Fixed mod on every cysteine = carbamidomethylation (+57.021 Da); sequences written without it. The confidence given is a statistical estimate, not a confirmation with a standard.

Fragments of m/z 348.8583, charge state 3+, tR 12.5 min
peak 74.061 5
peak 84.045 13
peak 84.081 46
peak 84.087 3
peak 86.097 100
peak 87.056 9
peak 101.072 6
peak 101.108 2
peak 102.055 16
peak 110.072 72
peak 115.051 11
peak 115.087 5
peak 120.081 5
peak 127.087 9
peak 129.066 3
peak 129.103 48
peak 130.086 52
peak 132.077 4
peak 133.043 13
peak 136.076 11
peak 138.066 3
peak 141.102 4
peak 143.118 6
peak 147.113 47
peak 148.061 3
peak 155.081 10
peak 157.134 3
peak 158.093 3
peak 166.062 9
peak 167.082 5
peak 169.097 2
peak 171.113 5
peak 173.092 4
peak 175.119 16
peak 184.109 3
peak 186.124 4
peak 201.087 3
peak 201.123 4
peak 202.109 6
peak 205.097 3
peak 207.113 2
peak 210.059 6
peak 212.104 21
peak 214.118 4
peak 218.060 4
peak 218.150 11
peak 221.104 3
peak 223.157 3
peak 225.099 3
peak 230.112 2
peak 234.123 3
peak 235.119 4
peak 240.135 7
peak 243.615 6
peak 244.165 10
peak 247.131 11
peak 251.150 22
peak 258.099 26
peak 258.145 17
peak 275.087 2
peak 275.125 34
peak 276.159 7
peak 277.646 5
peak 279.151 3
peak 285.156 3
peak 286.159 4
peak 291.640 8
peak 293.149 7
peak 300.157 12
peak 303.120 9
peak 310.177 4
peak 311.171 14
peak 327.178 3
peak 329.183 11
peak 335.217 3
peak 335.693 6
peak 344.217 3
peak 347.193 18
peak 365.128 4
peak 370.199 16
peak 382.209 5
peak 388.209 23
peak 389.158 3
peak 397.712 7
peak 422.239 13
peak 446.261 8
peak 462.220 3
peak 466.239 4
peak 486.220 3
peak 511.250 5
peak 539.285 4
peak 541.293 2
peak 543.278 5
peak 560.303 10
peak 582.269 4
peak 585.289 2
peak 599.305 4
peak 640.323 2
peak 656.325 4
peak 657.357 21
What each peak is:
147.11  y1
74.06  y1++
276.16  y2
347.19  y3
446.26  y4
486.22  b4
599.31  b5
129.10  y1-H2O
130.09  y1-NH3
258.15  y2-H2O
329.18  y3-H2O
129.07  a1
300.16  int. VAE
84.05  E-H2O immonium
84.08  K-NH3 immonium
86.10  L/I immonium
87.06  N immonium
101.11  K immonium
102.06  E immonium
Match: (ac)-NEISLVAEK
Reliability: 0.99
PTMs: acetylation on the N-terminus | Chemical formula: C45H77N11O17 | Theoretical neutral mass: 1043.5499 Da | Precursor error: +3.0 ppm | Backbone bonds with an ion: 5 of 8 | Organism: Caenorhabditis elegans | Neutral mass: 1043.553 Da

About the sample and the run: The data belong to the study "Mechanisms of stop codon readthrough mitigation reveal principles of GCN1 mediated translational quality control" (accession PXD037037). The study covers Caenorhabditis elegans and Homo sapiens. The digesting enzyme was trypsin. Instrument: Q Exactive HF; fragmentation: HCD.